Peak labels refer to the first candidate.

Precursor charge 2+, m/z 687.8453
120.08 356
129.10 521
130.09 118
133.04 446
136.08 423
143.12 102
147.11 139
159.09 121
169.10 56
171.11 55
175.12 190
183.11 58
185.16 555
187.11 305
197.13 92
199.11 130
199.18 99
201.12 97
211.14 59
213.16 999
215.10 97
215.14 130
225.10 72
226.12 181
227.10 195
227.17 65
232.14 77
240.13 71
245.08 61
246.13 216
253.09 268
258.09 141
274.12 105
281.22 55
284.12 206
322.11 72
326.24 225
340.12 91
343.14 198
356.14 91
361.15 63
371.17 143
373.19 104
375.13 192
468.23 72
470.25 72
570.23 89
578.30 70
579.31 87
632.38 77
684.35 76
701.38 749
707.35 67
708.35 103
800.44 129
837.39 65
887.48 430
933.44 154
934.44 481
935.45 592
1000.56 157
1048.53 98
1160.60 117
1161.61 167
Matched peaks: 133.04 -> immonium C(cam), 175.12 -> y1, 187.11 -> a2, 215.10 -> b2, 232.14 -> y2, 343.14 -> int. C[Carbamidomethyl]LS-H2O, 361.15 -> int. C[Carbamidomethyl]LS, 371.17 -> int. PC[Carbamidomethyl]I, 373.19 -> int. VC[Carbamidomethyl]L, 375.13 -> b3, 470.25 -> int. VPC[Carbamidomethyl]I, 684.35 -> y6-NH3, 701.38 -> y6, 800.44 -> y7, 887.48 -> y8, 1000.56 -> y9, 1160.60 -> y10, 1161.61 -> y10 iso1
Hits:
* DVC[Carbamidomethyl]LSVPC[Carbamidomethyl]IVGR - 99%
Modified residues: carbamidomethylation on C3 and carbamidomethylation on C8
Precursor mass error: -2.5 ppm
Species: Treponema denticola

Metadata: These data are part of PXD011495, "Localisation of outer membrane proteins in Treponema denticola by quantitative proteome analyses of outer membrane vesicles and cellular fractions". Species: Treponema denticola ATCC 35405. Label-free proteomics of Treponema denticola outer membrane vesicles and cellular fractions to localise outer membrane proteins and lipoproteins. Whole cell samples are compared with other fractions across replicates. Experimental condition: strain: ATCC 35405. Digestion enzyme: trypsin. Analysis was carried out on Q Exactive.